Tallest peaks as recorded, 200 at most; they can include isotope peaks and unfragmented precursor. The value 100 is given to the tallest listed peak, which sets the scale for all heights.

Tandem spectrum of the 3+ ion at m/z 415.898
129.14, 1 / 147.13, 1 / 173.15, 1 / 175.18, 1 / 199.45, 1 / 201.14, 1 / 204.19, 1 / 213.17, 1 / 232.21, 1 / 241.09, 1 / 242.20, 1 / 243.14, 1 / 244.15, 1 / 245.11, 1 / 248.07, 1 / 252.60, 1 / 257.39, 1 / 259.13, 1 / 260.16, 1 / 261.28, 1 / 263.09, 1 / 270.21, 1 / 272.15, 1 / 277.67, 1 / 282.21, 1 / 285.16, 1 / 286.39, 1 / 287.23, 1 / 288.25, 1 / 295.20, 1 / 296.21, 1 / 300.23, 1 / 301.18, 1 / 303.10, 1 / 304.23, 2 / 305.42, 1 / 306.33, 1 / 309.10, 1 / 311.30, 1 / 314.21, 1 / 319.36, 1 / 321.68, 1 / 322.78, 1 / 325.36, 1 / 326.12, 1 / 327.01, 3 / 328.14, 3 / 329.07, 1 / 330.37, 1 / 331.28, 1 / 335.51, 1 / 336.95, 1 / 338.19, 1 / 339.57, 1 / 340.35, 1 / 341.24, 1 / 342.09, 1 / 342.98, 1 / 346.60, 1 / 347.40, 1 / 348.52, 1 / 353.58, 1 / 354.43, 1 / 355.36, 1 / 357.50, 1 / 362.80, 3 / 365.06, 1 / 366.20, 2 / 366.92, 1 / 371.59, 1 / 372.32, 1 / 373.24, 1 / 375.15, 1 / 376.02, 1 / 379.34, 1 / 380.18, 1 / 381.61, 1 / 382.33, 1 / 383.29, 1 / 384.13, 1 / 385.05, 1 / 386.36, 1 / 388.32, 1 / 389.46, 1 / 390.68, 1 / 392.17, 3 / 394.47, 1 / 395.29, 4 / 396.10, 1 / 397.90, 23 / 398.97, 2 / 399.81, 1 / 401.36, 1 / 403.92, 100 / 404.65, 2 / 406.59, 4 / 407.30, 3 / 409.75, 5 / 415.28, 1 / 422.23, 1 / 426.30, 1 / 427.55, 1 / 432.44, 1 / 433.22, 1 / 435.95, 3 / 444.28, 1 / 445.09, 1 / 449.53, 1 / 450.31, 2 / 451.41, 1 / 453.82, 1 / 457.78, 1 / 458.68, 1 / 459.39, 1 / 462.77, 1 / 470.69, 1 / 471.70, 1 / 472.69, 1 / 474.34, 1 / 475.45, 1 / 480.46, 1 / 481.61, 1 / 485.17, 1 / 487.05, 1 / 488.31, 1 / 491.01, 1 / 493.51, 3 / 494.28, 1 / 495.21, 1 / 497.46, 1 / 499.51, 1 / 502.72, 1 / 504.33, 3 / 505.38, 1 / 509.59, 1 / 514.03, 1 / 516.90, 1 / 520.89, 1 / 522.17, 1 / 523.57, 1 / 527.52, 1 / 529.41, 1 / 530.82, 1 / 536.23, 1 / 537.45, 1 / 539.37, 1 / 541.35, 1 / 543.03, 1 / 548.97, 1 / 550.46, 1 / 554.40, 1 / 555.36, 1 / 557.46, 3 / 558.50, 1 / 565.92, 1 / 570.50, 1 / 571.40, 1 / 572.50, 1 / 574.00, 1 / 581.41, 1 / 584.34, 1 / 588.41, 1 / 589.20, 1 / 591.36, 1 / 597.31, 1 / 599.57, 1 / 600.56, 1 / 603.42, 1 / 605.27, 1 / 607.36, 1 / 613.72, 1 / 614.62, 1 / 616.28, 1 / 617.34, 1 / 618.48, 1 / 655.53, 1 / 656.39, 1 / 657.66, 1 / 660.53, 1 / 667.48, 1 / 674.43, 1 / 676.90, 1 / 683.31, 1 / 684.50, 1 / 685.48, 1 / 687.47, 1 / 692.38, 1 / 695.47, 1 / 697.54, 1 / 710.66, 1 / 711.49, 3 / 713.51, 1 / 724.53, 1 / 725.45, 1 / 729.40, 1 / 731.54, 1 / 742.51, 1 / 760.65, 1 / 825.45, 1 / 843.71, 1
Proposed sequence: KLSPAGTSTVER
Assignment confidence: strong
Close rivals: none
PTMs: none
Elemental formula: C52H92N16O19
Calculated mass: 1244.6725 Da
Intensity explained: 2%
Observed mass: 1244.672 Da
Peak identities: b8-H2O^2+ = 362.80, y4 = 504.33, y4 13C = 505.38

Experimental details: Conditions of this sample: run type: fraction series; organism: Methanosaeta and Candidatus Velamenicoccus archaeovorus (enrichment culture); material: cells; medium: methanogenic medium with limonene as carbon source; extract: 10 000 S pellet (10kS cells); fraction: gel slice 02. Enzymatic digestion was performed using trypsin. Note that the data were acquired on LTQ Orbitrap Velos with CID fragmentation. Fragment masses are of low resolution, good to about 0.5 m/z.